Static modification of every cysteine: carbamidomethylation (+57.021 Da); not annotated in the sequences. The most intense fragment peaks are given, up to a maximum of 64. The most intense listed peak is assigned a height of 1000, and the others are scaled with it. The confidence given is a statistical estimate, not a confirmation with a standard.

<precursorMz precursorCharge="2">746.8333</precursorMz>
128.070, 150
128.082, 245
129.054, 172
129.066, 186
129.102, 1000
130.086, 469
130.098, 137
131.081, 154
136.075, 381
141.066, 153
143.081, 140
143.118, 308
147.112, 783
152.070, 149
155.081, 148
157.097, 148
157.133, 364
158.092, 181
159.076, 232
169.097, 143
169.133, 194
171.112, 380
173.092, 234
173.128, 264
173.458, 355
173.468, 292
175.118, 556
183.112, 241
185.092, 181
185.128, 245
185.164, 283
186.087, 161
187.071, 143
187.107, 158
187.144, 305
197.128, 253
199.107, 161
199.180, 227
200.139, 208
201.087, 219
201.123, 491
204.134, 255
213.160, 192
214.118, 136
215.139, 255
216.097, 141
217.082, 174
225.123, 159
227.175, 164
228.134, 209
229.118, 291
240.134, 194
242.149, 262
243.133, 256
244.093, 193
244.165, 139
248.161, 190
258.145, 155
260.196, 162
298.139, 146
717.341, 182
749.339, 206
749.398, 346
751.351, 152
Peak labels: 129.102 y1-H2O+, 130.086 y1-NH3+, 131.081 a2+, 141.066 b2-H2O+, 147.112 y1+, 159.076 b2+, 248.161 y2+
Sequence: SADGEHAELTSM(ox)TK, probability 0.60
Precursor neutral mass: 1491.652 Da

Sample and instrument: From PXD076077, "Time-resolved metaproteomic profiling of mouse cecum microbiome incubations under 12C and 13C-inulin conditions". Mouse cecal microbial communities were incubated anaerobically in diluted medium with inulin, either unlabeled or uniformly 13C-labeled, to trace substrate assimilation into proteins by proteomic stable isotope probing. Samples were taken over a 24-hour time course (0–24 h) with biological replicates and analysed by label-free metaproteomics. The proteins were cleaved with trypsin. Fragmentation by HCD; spectra measured on Orbitrap Fusion.